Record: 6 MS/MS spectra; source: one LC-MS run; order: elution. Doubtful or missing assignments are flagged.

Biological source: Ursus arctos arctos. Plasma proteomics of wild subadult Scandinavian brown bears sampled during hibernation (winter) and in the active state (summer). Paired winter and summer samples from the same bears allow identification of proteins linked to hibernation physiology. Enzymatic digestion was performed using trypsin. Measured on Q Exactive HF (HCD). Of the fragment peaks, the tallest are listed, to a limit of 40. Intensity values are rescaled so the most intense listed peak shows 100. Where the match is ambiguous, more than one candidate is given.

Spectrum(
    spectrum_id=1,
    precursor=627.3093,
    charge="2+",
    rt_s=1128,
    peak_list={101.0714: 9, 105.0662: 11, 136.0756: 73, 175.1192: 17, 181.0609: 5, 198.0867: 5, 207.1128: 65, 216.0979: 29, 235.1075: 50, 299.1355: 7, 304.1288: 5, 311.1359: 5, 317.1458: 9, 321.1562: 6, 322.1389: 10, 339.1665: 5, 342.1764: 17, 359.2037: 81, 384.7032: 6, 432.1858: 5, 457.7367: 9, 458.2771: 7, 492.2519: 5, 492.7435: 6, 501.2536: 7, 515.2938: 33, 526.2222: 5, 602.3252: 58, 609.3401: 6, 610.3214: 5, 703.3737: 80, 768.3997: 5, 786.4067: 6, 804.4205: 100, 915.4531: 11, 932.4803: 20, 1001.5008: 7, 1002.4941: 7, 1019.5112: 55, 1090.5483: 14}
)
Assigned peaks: 175.12 (y1 +R), 359.20 (y3 +PS), 458.28 (y4 +V), 515.29 (y5 +G), 602.33 (y6 +S), 703.37 (y7 +T), 804.42 (y8 +T), 932.48 (y9 +Q), 1019.51 (y10 +S), 1090.55 (y11 +A), 235.11 (b2 +YA), 322.14 (b3 +S), 342.18 (y3-NH3), 786.41 (y8-H2O), 915.45 (y9-NH3), 457.74 (y9-H2O++), 1001.50 (y10-H2O), 1002.49 (y10-NH3), 501.25 (y10-H2O++), 304.13 (b3-H2O), 432.19 (b4-H2O), 207.11 (a2), 198.09 (internal-SQ-H2O), 216.10 (internal-SQ), 299.14 (internal-SQT-H2O), 317.15 (internal-SQT), 101.07 (imm. Q), 136.08 (imm. Y)
Sequence: YASQTTSGVPSR
Estimated confidence: 75%

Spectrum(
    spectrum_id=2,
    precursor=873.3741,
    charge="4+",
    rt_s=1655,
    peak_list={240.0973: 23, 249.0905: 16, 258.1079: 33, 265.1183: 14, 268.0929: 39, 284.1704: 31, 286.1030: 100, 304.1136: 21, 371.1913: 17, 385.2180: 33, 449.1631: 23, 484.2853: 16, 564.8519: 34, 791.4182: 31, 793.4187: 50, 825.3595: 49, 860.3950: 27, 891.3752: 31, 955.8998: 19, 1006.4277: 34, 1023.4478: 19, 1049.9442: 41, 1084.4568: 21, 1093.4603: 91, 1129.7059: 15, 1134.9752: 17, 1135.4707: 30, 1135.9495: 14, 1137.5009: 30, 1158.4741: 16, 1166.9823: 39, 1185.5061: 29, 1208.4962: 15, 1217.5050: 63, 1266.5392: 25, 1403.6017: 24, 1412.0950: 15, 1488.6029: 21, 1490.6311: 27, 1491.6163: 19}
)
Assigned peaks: 284.17 (y2 +HK), 385.22 (y3 +T), 484.29 (y4 +V), 860.40 (y7 +SC(cam)E), 1023.45 (y8 +Y), 1137.50 (y9 +N), 1266.54 (y10 +E), 1403.60 (y11 +H), 1490.63 (y12 +S), 891.38 (y14++ +YQ), 955.90 (y15++ +E), 1006.43 (y16++ +T), 1049.94 (y17++ +S), 1093.46 (y18++ +S), 1166.98 (y19++ +M(ox)), 1217.51 (y20++ +T), 304.11 (b3 +DST), 1084.46 (y18-H2O++), 1134.98 (y19-CH4SO++), 1158.47 (y19-NH3++), 1185.51 (y20-CH4SO++), 1208.50 (y20-H2O++), 286.10 (b3-H2O), 449.16 (b4-H2O), 249.09 (internal-TM(ox)), 265.12 (internal-TY), 1135.47 (y19-CH4SO++ isotope)
Sequence: DSTYSLSSTLTM(ox)SSTEYQSHENYSC(cam)EVTHK selected as M+2
Estimated confidence: 99%
Molecular formula: C144H218N38O59S2; Calculated monoisotopic mass: 3487.4668 Da; Explained intensity: 70%; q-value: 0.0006

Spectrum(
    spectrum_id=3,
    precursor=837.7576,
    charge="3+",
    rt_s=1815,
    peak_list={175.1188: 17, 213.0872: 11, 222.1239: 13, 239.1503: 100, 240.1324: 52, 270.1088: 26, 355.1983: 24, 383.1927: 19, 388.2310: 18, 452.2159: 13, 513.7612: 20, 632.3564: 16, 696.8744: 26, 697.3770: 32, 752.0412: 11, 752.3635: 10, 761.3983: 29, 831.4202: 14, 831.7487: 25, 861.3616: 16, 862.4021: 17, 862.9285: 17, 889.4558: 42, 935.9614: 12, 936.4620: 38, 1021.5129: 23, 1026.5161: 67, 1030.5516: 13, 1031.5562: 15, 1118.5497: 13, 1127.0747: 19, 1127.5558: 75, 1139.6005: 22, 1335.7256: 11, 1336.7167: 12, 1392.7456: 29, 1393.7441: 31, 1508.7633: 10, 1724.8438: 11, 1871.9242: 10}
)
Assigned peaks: 175.12 (y1 +R), 388.23 (y4 +GGV), 632.36 (y6 +MI), 761.40 (y7 +E), 889.46 (y8 +Q), 1026.52 (y9 +H), 513.76 (y9++), 1139.60 (y10 +I), 1335.73 (y12 +PV), 1392.75 (y13 +G), 696.87 (y13++), 935.96 (y17++), 1118.55 (b21++), 239.15 (b2-H2O), 240.13 (b2-NH3), 452.22 (b4-NH3), 831.42 (p-NH3+++), 213.09 (internal-PD), 270.11 (internal-PDG), 383.19 (internal-PDGI), 697.38 (y13++ isotope), 831.75 (p-NH3+++ isotope), 936.46 (y17++ isotope), 1393.74 (y13 isotope)
Sequence: QKPDGIFSEDGPVIHQEMIGGVR selected as M+2
Estimated confidence: 99%
Molecular formula: C109H173N31O35S; Calculated monoisotopic mass: 2508.2431 Da; Explained intensity: 70%; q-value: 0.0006

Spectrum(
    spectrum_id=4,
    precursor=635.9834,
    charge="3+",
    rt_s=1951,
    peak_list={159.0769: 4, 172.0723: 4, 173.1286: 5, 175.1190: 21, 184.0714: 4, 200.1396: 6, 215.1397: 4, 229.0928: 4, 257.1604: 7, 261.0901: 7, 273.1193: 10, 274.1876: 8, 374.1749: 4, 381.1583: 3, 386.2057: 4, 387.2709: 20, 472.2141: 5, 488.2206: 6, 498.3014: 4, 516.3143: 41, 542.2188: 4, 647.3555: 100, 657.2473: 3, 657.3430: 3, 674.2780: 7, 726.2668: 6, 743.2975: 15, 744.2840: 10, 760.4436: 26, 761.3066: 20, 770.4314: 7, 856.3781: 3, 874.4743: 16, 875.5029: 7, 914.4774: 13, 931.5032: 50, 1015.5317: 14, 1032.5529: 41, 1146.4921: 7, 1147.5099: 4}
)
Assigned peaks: 175.12 (y1 +R), 274.19 (y2 +V), 387.27 (y3 +I), 516.31 (y4 +E), 647.36 (y5 +M), 760.44 (y6 +I), 874.47 (y7 +N), 931.50 (y8 +G), 1032.55 (y9 +T), 229.09 (b2 +NN), 472.21 (b4 +KD), 674.28 (b6 +SN(deam)), 761.31 (b7 +S), 381.16 (b7++), 488.22 (b9++ +LT), 1146.49 (b11 +GN), 257.16 (y2-NH3), 498.30 (y4-H2O), 914.48 (y8-NH3), 1015.53 (y9-NH3), 542.22 (b5-NH3), 657.25 (b6-NH3), 743.30 (b7-H2O), 744.28 (b7-NH3), 856.38 (b8-H2O), 159.08 (internal-TG), 172.07 (internal-GN), 215.14 (internal-LT), 261.09 (internal-ME), 273.12 (internal-TGN), 374.17 (internal-IME), 386.21 (internal-LTGN)
Sequence: NNKDSN(deam)SLTGNIMEIVR
Estimated confidence: 75%
Could also be: NN(deam)KDSNSLTGNIMEIVR (prob. 5%)
Localization is not certain.

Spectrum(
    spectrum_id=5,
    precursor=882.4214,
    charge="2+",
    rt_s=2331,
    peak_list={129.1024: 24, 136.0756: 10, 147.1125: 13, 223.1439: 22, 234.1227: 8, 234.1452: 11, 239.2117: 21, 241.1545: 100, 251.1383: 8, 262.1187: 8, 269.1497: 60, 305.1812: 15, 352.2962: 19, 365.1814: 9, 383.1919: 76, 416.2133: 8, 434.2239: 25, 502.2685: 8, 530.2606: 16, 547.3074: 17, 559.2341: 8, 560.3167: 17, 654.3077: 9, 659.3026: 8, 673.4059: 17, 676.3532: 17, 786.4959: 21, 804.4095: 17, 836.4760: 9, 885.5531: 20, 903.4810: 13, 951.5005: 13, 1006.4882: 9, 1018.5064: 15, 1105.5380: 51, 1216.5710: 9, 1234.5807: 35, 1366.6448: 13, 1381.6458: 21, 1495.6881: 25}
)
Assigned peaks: 147.11 (y1 +K), 234.15 (y2 +S), 305.18 (y3 +A), 434.22 (y4 +E), 547.31 (y5 +I), 676.35 (y6 +E), 804.41 (y7 +Q), 903.48 (y8 +V), 1018.51 (y9 +D), 1105.54 (y10 +S), 1234.58 (y11 +E), 1381.65 (y12 +F), 1495.69 (y13 +N), 269.15 (b2 +(+26)-EL), 383.19 (b3 +N), 530.26 (b4 +F), 659.30 (b5 +E), 129.10 (y1-H2O), 416.21 (y4-H2O), 1216.57 (y11-H2O), 251.14 (b2-H2O), 365.18 (b3-H2O), 241.15 (a2), 502.27 (a4), 234.12 (internal-NF-CO), 262.12 (internal-NF)
Sequence: (+26)-ELNFESDVQEIEASK
Estimated confidence: 85%
Calculated monoisotopic mass: 1762.8261 Da; Precursor error: +1.2 ppm; Explained intensity: 75%; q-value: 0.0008

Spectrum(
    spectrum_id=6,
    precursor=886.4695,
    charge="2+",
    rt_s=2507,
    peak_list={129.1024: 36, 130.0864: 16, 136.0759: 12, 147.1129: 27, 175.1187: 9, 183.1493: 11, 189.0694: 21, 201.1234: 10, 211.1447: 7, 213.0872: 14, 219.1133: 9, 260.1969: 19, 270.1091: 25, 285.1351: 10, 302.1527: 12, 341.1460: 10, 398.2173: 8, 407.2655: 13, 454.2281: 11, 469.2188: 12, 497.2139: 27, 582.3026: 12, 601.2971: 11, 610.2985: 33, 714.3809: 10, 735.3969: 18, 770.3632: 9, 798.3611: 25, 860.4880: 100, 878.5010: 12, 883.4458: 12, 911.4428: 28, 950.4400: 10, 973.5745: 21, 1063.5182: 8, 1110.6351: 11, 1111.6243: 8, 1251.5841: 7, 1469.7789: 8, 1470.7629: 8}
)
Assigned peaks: 147.11 (y1 +K), 260.20 (y2 +L), 407.27 (y3 +F), 860.49 (y7), 973.57 (y8 +I), 1110.64 (y9 +H), 1469.78 (y12 +PDF), 735.40 (y12++), 189.07 (b2 +MG), 302.15 (b3 +L), 798.36 (b7), 911.44 (b8 +I), 1251.58 (b11 +PEN), 129.10 (y1-H2O), 130.09 (y1-NH3), 770.36 (a7), 883.45 (a8), 183.15 (internal-LP-CO), 211.14 (internal-LP), 213.09 (internal-PD), 285.14 (internal-FH), 341.15 (internal-PEN), 398.22 (internal-FHI), 454.23 (internal-IPEN), 497.21 (internal-PDFH), 601.30 (internal-PENLF), 610.30 (internal-PDFHI), 714.38 (internal-PENLFL)
Sequence: MGLPDFHIPENLFLK selected as M+1
Estimated confidence: 99%
Molecular formula: C84H127N19O21S; Calculated monoisotopic mass: 1769.9175 Da; Explained intensity: 80%; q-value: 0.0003